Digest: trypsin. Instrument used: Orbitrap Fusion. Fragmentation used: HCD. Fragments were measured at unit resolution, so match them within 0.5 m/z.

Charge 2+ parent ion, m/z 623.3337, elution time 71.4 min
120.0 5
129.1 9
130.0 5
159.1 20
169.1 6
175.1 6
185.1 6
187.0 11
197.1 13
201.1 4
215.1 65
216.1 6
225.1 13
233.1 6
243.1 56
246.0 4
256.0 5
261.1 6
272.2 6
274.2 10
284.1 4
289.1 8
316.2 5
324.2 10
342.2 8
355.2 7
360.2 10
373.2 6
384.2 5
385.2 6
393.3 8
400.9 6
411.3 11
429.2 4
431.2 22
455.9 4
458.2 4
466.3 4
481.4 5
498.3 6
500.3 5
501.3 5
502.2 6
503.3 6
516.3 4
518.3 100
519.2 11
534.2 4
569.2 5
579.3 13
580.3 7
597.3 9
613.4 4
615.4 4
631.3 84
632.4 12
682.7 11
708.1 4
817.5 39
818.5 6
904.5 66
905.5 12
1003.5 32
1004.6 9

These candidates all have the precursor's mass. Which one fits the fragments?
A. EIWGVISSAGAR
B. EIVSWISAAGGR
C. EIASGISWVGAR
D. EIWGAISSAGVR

Answer: B

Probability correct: 99%
Peak annotations: y1 (175.1), y3 (289.1), y4 (360.2), y5 (431.2), y6 (518.3), y7 (631.3), y7²⁺ (316.2), y8 (817.5), y9 (904.5), y10 (1003.5), b2 (243.1), b4 (429.2), b5 (615.4), y3-NH3 (272.2), y6-H2O (500.3), y7-H2O (613.4), b2-H2O (225.1), b3-H2O (324.2), b4-H2O (411.3), b5-H2O (597.3), a2 (215.1), b3 or y4-H2O (342.2), imm W (159.1), y6+i (519.2), y7+i (632.4), y8+i (818.5), y9+i (905.5), y10+i (1004.6)